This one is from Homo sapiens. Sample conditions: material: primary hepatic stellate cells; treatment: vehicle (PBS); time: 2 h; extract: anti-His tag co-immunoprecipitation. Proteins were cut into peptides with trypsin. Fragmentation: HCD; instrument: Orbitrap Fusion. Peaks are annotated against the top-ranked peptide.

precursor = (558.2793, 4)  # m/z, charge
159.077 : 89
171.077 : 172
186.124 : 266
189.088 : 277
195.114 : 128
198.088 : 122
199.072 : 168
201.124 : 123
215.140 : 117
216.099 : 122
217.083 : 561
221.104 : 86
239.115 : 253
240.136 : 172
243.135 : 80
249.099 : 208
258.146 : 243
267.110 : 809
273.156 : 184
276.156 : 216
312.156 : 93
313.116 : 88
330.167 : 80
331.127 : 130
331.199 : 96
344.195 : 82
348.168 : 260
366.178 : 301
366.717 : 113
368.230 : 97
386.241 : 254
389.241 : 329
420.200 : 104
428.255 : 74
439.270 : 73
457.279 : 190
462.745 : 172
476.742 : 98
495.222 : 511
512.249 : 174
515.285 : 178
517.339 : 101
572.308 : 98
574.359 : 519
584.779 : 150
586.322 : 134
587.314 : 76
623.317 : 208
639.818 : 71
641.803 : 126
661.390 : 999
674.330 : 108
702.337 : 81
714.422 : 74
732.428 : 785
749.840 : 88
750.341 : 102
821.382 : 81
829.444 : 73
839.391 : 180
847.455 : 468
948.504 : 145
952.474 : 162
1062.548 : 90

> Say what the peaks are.
276.156 y2, 389.241 y3, 517.339 y4, 574.359 y5, 661.390 y6, 331.199 y6^2, 732.428 y7, 366.717 y7^2, 847.455 y8, 948.504 y9, 1062.548 y10, 639.818 y12^2, 267.110 b2, 366.178 b3, 495.222 b4, 623.317 b5, 839.391 b7, 420.200 b7^2, 952.474 b8, 476.742 b8^2, 584.779 b10^2, 641.803 b11^2, 749.840 b13^2, 258.146 y2-18, 714.422 y7-18, 829.444 y8-18, 249.099 b2-18, 348.168 b3-18, 821.382 b7-18, 239.115 a2, 159.077 int. AS, 186.124 int. GK, 189.088 int. SE-28, 198.088 int. NT-18, 199.072 int. SE-18, 201.124 int. IS, 215.140 int. EI-28, 216.099 int. NT, 217.083 int. SE, 243.135 int. EI, 273.156 int. SGK, 312.156 int. SEI-18, 313.116 int. SEN-18, 330.167 int. SEI, 331.127 int. SEN, 344.195 int. ASGK, 386.241 int. SGKI, 428.255 int. GKIE, 750.341 b13^2 iso1

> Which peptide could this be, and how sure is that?
HEVEKSEISENTDASGKIEK
Confidence: secure, 99%